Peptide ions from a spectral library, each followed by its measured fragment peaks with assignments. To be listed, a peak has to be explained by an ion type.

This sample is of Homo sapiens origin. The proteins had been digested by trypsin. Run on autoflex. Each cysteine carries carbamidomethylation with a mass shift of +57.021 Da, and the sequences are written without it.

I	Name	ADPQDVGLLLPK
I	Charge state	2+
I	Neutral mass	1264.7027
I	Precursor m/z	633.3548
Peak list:
226.1525  109 (y2-18)
244.1632  376 (y2)
357.2438  128 (y3)
482.7947  91 (y9-18^2)
497.2315  60 (int. PQDVG)
540.3254  1000 (y10^2)
640.4326  246 (y6)
739.4980  99 (y7)
837.4905  148 (y8-17)
854.5292  439 (y8)
909.4625  66 (b9)
982.5903  271 (y9)
1079.6613  77 (y10)
ID confidence: confident

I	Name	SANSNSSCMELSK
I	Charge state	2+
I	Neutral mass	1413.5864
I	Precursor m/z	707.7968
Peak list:
234.1439  298 (y2)
476.2687  154 (y4)
562.7389  116 (y10-18^2)
607.3110  198 (y5)
619.7619  113 (y11-18^2)
620.2480  265 (y11-17^2)
628.7692  221 (y11^2)
664.2788  108 (y12^2)
698.7964  200 (precursor-18^2)
699.2866  140 (precursor-17^2)
767.3506  147 (y6)
854.3728  639 (y7)
941.4001  371 (y8)
1055.4509  616 (y9)
1125.4694  136 (y10-17)
1142.4733  1000 (y10)
ID confidence: confident

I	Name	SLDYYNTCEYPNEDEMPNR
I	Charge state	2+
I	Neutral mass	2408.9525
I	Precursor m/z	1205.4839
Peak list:
386.2118  1000 (y3)
517.2563  169 (y4)
646.2938  349 (y5)
761.3141  163 (y6)
857.3646  181 (b7)
1004.4017  157 (y8)
1096.8969  165 (y17-17^2)
1101.4567  984 (y9)
1146.4341  170 (b9)
1196.4846  426 (precursor-18^2)
1196.9749  833 (precursor-17^2)
1309.4972  160 (b10)
ID confidence: confident

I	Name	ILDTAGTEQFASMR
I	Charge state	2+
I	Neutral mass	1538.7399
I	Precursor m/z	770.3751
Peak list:
199.1770  129 (a2)
342.1978  304 (b3)
393.1879  132 (y3)
443.2461  158 (b4)
464.2231  126 (y4)
505.2245  122 (y9-17^2)
514.2808  154 (b5)
599.7762  244 (y11^2)
611.2891  208 (y5)
648.2905  132 (y12-18^2)
704.8253  153 (y13-18^2)
705.3112  156 (y13-17^2)
713.8315  459 (y13^2)
739.3463  275 (y6)
761.3680  536 (precursor-18^2)
761.8655  652 (precursor-17^2)
868.4000  242 (y7)
929.4605  173 (b9)
969.4451  238 (y8)
970.4417  263 (y8 iso1)
1026.4646  1000 (y9)
1097.4982  301 (y10)
1313.5880  219 (y12)
1314.5864  337 (y12 iso1)
ID confidence: confident

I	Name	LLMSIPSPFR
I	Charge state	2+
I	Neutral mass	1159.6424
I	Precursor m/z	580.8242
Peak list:
199.1770  36 (a2)
227.1711  86 (b2)
402.2111  35 (y3-17)
427.2314  141 (b4-18)
445.2479  41 (b4)
506.2640  34 (y4)
586.3005  70 (y5-17)
603.3227  1000 (y5)
716.4014  131 (y6)
803.4360  326 (y7)
934.4805  436 (y8)
1047.5758  30 (y9)
ID confidence: confident